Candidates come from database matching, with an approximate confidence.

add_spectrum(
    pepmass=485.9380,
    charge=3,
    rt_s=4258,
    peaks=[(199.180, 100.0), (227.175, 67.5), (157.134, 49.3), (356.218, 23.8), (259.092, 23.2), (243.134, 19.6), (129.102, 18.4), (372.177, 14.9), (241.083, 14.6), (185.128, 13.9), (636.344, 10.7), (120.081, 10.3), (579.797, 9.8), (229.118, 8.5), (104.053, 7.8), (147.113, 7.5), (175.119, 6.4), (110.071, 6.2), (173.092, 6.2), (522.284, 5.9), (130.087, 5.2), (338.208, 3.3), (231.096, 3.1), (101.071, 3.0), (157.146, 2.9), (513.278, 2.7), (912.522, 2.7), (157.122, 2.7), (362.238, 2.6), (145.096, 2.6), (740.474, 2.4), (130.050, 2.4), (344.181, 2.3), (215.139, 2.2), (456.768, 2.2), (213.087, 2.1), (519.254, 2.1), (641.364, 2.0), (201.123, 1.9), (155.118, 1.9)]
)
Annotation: 147.113 = y1 | 362.238 = y3 | 740.474 = y6 | 912.522 = y8 | 456.768 = y8++ | 522.284 = y9++ | 579.797 = y10++ | 636.344 = y11++ | 185.128 = b2 | 129.102 = y1-H2O | 130.087 = y1-NH3 | 513.278 = y9-H2O++ | 157.134 = a2 | 104.053 = imm(M) | 110.071 = imm(H)
Sequence: AILDMGDKIHSKK
Confidence: 99%
Alternatives: -
Mods: none; Formula: C63H110N18O19S; Precursor error: +0.4 ppm; Intensity explained: 31%; Bonds covered: 7 of 12; Source protein: Propionyl-CoA carboxylase alpha chain, mitochondrial (pcca-1, Q19842); Precursor neutral mass: 1454.792 Da; Residues the ladder does not order: A1-I2, G6-D7, K8-H10, S11-K12

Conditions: The material is from Caenorhabditis elegans. Conditions of this sample: material: whole animals, neuronal proteins labelled by TurboID; genotype: pkc-1(nj3) loss of function; pan-neuronal TurboID; time: young adult; extract: streptavidin-enriched proteins, total peptides. Protein digestion was performed with trypsin. The fragmentation method was HCD, and the measurements were made on Q Exactive HF.